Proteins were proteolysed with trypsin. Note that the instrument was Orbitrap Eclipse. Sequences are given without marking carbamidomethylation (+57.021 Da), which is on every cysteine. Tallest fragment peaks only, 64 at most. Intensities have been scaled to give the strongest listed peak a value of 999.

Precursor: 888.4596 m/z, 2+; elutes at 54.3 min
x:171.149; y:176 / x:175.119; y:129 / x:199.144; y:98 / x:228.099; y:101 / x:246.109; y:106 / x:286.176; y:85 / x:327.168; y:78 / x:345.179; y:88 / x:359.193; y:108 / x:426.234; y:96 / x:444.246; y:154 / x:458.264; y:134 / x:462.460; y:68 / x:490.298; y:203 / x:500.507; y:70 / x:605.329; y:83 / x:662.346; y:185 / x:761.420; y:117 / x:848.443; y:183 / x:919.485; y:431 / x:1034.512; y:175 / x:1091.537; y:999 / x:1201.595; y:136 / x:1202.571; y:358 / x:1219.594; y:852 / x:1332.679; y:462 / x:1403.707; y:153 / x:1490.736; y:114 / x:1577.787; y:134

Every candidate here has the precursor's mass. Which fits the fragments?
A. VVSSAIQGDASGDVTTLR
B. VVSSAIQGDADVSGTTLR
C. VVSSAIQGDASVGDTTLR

Answer: C
Number of matched b and y ions: 15 for A, 14 for B and 17 for C.

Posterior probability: 99%
Assigned peaks: y1 at 175.119, y4 at 490.298, y5 at 605.329, y6 at 662.346, y7 at 761.420, y8 at 848.443, y9 at 919.485, y10 at 1034.512, y11 at 1091.537, y12 at 1219.594, y13 at 1332.679, y14 at 1403.707, y15 at 1490.736, y16 at 1577.787, b2 at 199.144, b3 at 286.176, b5 at 444.246, y12-H2O at 1201.595, y12-NH3 at 1202.571, b5-H2O at 426.234, a2 at 171.149, int SSA-H2O at 228.099, int SSA at 246.109, int VSSA at 345.179, int SSAI at 359.193